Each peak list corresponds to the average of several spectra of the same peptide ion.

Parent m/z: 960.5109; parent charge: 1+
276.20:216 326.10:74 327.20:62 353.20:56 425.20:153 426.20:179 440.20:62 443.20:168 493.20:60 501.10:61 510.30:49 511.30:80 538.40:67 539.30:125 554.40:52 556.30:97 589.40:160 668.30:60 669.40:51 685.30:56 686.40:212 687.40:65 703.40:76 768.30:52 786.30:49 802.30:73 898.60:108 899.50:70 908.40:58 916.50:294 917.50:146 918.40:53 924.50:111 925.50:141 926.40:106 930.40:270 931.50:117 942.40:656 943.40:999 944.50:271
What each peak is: 943.40 prec-NH3; 942.40 prec-H2O; 276.20 y2; 686.40 y6-NH3; 443.20 b5; 589.40 y5; 425.20 b5-H2O; 556.30 b6; 703.40 y6; 538.40 b6-H2O; 687.40 y6-NH3 M+1
Peptide: SAVNAIETR [0.99]
Modifications: none; Elemental formula: C39H69N13O15; Bond coverage: 5 of 8

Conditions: The sample analysed here came from Escherichia coli. For these spectra the fragmentation method was CID. The fragment scans are low resolution (about ±0.5 m/z).